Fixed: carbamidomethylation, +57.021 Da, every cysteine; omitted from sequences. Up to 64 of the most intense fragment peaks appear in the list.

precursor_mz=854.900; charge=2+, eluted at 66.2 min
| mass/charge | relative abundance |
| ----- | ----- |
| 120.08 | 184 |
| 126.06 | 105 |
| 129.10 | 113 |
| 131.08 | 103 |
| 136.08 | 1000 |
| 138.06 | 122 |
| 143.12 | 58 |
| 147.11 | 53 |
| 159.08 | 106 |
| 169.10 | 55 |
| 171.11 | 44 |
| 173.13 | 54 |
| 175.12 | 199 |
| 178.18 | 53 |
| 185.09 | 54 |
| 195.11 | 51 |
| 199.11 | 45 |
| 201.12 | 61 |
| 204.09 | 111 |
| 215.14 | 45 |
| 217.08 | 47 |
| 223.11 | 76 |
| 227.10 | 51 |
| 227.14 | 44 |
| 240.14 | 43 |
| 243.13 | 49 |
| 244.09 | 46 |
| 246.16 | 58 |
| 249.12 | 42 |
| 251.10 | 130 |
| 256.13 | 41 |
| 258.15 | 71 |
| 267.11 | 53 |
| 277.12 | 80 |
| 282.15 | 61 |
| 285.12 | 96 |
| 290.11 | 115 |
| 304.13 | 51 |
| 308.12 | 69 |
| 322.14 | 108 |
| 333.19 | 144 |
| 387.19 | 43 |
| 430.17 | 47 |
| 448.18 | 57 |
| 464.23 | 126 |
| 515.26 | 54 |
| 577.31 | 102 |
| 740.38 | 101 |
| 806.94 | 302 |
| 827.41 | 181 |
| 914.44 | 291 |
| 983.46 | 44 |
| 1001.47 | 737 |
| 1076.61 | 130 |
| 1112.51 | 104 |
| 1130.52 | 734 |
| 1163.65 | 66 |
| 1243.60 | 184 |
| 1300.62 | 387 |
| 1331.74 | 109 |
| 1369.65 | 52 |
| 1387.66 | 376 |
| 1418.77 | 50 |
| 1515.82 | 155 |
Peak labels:
- y(1), 175.12
- y(2), 246.16
- y(3), 333.19
- y(4), 464.23
- y(5), 577.31
- y(6), 740.38
- y(7), 827.41
- y(8), 914.44
- y(9), 1001.47
- y(10), 1130.52
- y(11), 1243.60
- y(12), 1300.62
- y(13), 1387.66
- b(2), 159.08
- b(3), 322.14
- y(9)-H2O, 983.46
- y(10)-H2O, 1112.51
- y(13)-H2O, 1369.65
- b(3)-H2O, 304.13
- b(5)-H2O, 448.18
- a(2), 131.08
- int. GL-CO, 143.12
- int. GL, 171.11
- int. LQ(+0.98)-CO, 215.14
- int. Q(+0.98)S, 217.08
- int. YS-CO, 223.11
- int. SGL-H2O, 240.14
- int. LQ(+0.98), 243.13
- int. YS, 251.10
- int. SGL, 258.15
- int. YSG-H2O, 290.11
- int. YSG, 308.12
- int. SGLQ(+0.98), 387.19
- immonium Y, 136.08
Call: SAYSGLQ(+0.98)SSSYLMSAR
Est. probability: 0.99
Lower-ranked matches: none
Modified residues: deamidation on Q7 | Chemical formula: C72H113N19O27S | Theoretical neutral mass: 1707.7774 Da | Matched intensity: 71% | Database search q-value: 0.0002 | Residues the ladder does not order: S1-A2

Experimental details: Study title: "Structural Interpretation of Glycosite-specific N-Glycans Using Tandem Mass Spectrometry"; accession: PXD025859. Proteins reduced (DTT), alkylated (iodoacetamide), trypsin digested twice, desalted on C18/HLB; intact glycopeptides enriched by Oasis MAX and/or ZIC-HILIC in different orders; some treated with exoglycosidases; LC-MS/MS on Orbitrap Fusion Lumos with stepped collision energy. The peptides come from proteins digested with trypsin. Precursors were fragmented using HCD; instrument: Orbitrap Fusion Lumos.